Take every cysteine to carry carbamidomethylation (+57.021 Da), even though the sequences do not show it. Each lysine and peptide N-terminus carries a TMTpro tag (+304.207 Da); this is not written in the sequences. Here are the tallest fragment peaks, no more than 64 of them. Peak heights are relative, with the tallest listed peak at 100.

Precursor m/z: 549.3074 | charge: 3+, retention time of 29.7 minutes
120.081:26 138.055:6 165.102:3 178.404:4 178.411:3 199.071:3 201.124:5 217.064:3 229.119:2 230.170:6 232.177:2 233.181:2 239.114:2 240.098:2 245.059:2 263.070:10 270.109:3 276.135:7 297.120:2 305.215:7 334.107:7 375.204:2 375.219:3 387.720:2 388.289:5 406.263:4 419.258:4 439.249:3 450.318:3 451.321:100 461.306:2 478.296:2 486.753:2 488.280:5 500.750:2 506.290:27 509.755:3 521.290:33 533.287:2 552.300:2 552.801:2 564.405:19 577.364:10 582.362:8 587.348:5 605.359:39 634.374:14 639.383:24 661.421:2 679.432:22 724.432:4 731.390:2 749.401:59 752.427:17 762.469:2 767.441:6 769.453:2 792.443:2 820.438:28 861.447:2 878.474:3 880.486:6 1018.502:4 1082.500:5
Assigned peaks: 451.321 y1 +K, 564.405 y2 +I, 679.432 y3 +D, 406.263 b1 +T, 521.290 b2 +D, 634.374 b3 +L, 749.401 b4 +D, 820.438 b5 +A, 1082.500 b7 +M(+15.99)D, 661.421 y3-H2O, 762.469 y4-CH4SO, 880.486 y5-NH3, 731.390 b4-H2O, 1018.502 b7-CH4SO, 792.443 a5, 201.124 int. DL-CO, 229.119 int. DL, 263.070 int. M(+15.99)D, 334.107 int. DAM(+15.99), 305.215 intact tag
Best match: TDLDAM(+15.99)DIK - 90%
Explained intensity: 55%
Cleavages seen: 8 of 8
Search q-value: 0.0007
Protein: Chromosome alignment-maintaining phosphoprotein 1 (CHAMP1, Q96JM3)
Protein's organism: Homo sapiens
Precursor neutral mass: 1644.900 Da
Probable second peptide in the scan: NSVFQQGMK, charge 3, m/z 549.64; its peaks: 506.290 b2, 582.362 y2, 605.359 b3, 639.383 y3, 752.427 b4, 767.441 y4

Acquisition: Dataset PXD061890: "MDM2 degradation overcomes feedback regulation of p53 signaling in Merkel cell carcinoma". The sample is from Homo sapiens. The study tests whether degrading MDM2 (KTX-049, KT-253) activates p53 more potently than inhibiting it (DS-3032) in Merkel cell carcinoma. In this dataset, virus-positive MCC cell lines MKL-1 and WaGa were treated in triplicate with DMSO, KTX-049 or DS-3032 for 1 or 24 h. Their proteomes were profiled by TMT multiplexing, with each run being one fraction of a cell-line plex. The protease used was trypsin. Run on Orbitrap Fusion Lumos, fragmented with HCD.